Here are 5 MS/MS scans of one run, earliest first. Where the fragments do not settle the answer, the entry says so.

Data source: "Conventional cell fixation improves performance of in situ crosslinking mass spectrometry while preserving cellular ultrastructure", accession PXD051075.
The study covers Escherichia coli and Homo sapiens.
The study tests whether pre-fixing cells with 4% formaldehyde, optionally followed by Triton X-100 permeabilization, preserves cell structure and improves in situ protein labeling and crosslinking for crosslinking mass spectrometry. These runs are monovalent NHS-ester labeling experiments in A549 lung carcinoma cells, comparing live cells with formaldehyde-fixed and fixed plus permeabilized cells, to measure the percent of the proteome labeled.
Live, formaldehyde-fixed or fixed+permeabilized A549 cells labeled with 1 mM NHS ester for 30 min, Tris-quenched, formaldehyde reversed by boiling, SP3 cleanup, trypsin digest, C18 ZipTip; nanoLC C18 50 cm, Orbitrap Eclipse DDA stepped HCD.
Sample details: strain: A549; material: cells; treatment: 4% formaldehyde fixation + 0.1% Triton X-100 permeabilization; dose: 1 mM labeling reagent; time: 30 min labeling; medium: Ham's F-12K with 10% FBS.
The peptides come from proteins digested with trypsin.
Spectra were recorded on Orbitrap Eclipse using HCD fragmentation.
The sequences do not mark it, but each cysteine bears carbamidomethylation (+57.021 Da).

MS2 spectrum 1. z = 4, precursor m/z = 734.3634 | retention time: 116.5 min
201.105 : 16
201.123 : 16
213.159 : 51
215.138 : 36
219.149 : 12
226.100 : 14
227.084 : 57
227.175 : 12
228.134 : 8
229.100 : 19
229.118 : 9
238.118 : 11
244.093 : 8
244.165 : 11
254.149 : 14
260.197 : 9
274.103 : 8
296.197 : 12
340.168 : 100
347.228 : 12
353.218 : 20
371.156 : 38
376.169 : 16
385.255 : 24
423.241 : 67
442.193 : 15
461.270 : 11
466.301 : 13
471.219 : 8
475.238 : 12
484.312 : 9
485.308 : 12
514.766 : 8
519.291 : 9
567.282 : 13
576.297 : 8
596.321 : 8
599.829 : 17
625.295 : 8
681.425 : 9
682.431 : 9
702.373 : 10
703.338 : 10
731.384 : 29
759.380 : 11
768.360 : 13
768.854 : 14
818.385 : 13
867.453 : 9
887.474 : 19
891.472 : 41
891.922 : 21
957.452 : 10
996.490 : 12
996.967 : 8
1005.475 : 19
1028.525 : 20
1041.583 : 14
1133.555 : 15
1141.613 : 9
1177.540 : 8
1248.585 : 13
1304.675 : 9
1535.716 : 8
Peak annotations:
| m/z | ion |
|---|---|
| 213.159 | b2 |
| 260.197 | y2 |
| 274.103 | int SAD |
| 347.228 | y3 |
| 371.156 | int PSAD |
| 376.169 | int PMF |
| 442.193 | int PSADA |
| 461.270 | y4 |
| 466.301 | b5-H2O |
| 475.238 | int PMFV |
| 484.312 | b5 |
| 567.282 | y9(2+) |
| 576.297 | y5 |
| 768.360 | y13(2+) |
| 768.854 | y13(2+) M+1 |
| 867.453 | y7 |
| 996.490 | y8 |
| 996.967 | y17-NH3(2+) |
| 1005.475 | y17(2+) |
| 1133.555 | y9 |
| 1177.540 | y21(2+) |
| 1248.585 | y10 |
| 1535.716 | y13 |
Top hit: VIISAPSADAPMFVMGVN[Deamidated]HEKYDNSLK
Confidence in the match: 99%

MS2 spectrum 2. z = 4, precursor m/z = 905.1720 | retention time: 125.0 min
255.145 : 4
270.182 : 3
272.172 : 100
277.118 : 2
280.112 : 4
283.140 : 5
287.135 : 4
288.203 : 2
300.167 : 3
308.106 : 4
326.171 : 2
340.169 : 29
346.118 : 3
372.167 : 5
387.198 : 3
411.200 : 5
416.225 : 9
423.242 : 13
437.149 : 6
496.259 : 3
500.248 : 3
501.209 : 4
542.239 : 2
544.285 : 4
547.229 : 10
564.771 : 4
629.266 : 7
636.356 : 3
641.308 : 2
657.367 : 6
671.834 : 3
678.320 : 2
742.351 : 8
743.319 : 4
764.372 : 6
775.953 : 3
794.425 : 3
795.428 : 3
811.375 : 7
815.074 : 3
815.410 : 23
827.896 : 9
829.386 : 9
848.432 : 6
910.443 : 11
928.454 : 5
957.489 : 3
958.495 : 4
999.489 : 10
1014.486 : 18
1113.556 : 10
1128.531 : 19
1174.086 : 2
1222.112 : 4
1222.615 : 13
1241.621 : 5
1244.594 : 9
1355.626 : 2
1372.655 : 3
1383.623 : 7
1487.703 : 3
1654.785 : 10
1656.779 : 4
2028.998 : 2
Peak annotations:
| m/z | ion |
|---|---|
| 283.140 | int PAN |
| 287.135 | int TNA |
| 346.118 | int NAC |
| 372.167 | b3 |
| 411.200 | int PANQ |
| 437.149 | int CFE |
| 500.248 | b9(2+) |
| 501.209 | b4 |
| 542.239 | int PANQM |
| 564.771 | b10(2+) |
| 629.266 | b5 |
| 641.308 | int PANQMV |
| 671.834 | b12(2+) |
| 678.320 | y11-NH3(2+) |
| 742.351 | b6 |
| 764.372 | b14(2+) |
| 811.375 | b7-H2O |
| 827.896 | y14(2+) |
| 829.386 | b7 |
| 910.443 | b8-H2O |
| 928.454 | b8 |
| 999.489 | b9 |
| 1014.486 | y8 |
| 1113.556 | y9 |
| 1128.531 | b10 |
| 1241.621 | b11 |
| 1244.594 | y10 |
| 1355.626 | y11-NH3 |
| 1372.655 | y11 |
| 1654.785 | y14 |
Top hit: AYHEQLSVAEITNACFEPANQMVKCDPR[Deamidated]H[Oxidation]GK
Confidence in the match: 30%
Lower-ranked matches: AYHEQLSVAEITNACFEPANQMVKCDP[Oxidation]R[Deamidated]HGK, probability 5%
Same sequence; the site is what is uncertain.

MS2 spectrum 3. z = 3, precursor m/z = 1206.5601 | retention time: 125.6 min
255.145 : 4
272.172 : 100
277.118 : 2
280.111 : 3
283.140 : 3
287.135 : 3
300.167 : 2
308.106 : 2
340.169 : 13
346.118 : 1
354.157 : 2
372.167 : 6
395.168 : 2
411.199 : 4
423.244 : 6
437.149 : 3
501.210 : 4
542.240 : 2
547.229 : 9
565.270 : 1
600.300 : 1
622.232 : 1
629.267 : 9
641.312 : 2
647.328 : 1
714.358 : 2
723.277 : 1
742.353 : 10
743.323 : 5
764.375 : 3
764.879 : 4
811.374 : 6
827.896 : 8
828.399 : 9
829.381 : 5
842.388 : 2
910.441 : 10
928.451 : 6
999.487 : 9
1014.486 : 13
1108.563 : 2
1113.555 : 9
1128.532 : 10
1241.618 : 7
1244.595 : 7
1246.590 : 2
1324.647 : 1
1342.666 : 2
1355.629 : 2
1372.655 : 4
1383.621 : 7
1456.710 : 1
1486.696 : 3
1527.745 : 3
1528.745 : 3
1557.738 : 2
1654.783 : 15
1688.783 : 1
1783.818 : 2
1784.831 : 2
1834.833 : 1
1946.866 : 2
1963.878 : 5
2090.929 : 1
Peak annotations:
| m/z | ion |
|---|---|
| 283.140 | int PAN |
| 287.135 | int TNA |
| 346.118 | int NAC |
| 354.157 | b3-H2O |
| 372.167 | b3 |
| 395.168 | int HEQ |
| 411.199 | int PANQ |
| 437.149 | int CFE |
| 501.210 | b4 |
| 629.267 | b5 |
| 714.358 | a6 |
| 742.353 | b6 |
| 764.375 | b14(2+) |
| 764.879 | b14(2+) M+1 |
| 811.374 | b7-H2O |
| 827.896 | y14(2+) |
| 828.399 | y14(2+) M+1 |
| 829.381 | b7 |
| 910.441 | b8-H2O |
| 928.451 | b8 |
| 999.487 | b9 |
| 1128.532 | b10 |
| 1241.618 | b11 |
| 1244.595 | y10 |
| 1324.647 | b12-H2O |
| 1342.666 | b12 |
| 1355.629 | y11-NH3 |
| 1372.655 | y11 |
| 1456.710 | b13 |
| 1486.696 | y12 |
| 1527.745 | b14 |
| 1528.745 | b14 M+1 |
| 1557.738 | y13 |
| 1654.783 | y14 |
| 1783.818 | y15 |
| 1784.831 | y15 M+1 |
| 1834.833 | b16 |
| 1946.866 | b17-NH3 |
| 1963.878 | b17 |
| 2090.929 | y17 |
Top hit: AYHEQLSVAEITNACFEPANQM[Oxidation]VKCDPR[Deamidated]HGK
Confidence in the match: 90%

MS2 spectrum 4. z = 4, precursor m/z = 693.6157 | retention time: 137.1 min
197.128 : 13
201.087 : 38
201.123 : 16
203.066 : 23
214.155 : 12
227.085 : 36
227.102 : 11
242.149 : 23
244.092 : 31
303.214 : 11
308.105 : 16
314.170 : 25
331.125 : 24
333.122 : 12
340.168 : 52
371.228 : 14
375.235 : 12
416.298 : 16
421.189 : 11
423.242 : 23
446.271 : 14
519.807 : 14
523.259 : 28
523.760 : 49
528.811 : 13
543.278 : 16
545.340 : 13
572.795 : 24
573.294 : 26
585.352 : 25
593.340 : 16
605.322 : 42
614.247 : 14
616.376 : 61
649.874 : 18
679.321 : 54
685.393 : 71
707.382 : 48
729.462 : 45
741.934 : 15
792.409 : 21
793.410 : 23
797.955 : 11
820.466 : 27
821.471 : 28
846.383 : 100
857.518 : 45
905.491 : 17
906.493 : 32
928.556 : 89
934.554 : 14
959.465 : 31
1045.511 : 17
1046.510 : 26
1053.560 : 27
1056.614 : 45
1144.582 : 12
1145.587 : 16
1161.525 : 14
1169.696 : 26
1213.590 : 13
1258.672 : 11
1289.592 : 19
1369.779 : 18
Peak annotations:
| m/z | ion |
|---|---|
| 545.340 | y5 |
| 585.352 | y12(2+) |
| 685.393 | b6 |
| 729.462 | y7 |
| 928.556 | y9 |
| 1169.696 | y12 |
Top hit: ELNKSIN[Deamidated]PDEAVAYGAAVQAAILIGDK
Confidence in the match: 30%
Lower-ranked matches: ELN[Deamidated]KSINPDEAVAYGAAVQAAILIGDK, probability 10%

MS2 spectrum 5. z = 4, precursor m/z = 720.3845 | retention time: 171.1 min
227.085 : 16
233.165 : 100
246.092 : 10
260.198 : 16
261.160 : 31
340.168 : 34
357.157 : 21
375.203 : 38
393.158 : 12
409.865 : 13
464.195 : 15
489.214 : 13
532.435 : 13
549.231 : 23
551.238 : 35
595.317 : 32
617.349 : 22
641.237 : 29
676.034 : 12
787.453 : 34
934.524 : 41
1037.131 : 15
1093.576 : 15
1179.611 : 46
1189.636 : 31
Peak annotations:
| m/z | ion |
|---|---|
| 260.198 | y2 |
| 375.203 | int FIN |
| 393.158 | int NMF |
| 464.195 | int NMFA |
| 617.349 | y5 |
| 787.453 | y7 |
| 934.524 | y8 |
| 1179.611 | y10 |
Top hit: DFVSEAYLITLGKFINMFAVLDELK picked at isotope +2
Confidence in the match: 30%
Lower-ranked matches: DFVSEAYLLTLGKFINMFAVLDELK picked at isotope +2, probability 30%
These differ only by I and L, which have the same mass.